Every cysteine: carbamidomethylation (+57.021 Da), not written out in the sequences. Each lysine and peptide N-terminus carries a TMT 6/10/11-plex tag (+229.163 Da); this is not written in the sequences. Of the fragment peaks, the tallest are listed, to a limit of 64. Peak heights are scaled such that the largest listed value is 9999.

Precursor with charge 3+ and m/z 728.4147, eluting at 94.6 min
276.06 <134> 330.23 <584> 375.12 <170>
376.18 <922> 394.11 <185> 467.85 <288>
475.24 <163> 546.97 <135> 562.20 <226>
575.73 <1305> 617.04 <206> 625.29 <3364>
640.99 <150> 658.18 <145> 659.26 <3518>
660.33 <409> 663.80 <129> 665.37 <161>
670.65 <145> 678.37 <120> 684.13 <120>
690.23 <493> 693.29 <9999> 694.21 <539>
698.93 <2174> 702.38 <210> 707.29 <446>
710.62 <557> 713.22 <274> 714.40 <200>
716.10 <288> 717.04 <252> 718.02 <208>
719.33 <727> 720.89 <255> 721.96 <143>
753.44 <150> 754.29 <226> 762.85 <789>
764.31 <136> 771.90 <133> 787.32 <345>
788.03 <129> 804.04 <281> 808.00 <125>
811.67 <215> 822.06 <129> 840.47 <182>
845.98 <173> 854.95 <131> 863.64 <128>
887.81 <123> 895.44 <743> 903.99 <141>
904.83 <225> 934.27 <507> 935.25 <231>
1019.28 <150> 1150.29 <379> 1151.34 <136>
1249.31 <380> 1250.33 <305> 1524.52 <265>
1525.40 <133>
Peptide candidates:
  SFLLNTNMVFQPSVK (99%)
Modified residues: only the fixed ones; Theoretical neutral mass: 2182.2226 Da; Error: -0.1 ppm; Bond coverage: 6 of 14; Protein match: FHF complex subunit HOOK-interacting protein 1B (Fhip1b, Q3U2I3); Taxon: Mus musculus; Neutral mass: 2182.222 Da; Order not fixed by the main ion series: S1-M8, S13-V14
Annotation: y4+ 659.26, b9++ 625.29, b10++ 698.93, b8++ 575.73, y1+ 376.18, b11++ 762.85, b14-H2O++ 895.44, y4++ 330.23, y6+ 934.27, y4+ iso1 660.33, b9+ 1249.31, b8+ 1150.29, y5+ 787.32, b9+ iso1 1250.33, b11+ 1524.52, y6+ iso1 935.25, y3+ 562.20, b8+ iso1 1151.34, b11+ iso1 1525.40

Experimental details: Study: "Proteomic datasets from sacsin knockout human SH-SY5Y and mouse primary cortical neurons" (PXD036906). The sample was prepared from Mus musculus. Digestion enzyme: trypsin. Peptides were fragmented with CID. Expect fragment mass errors of up to 0.5 m/z.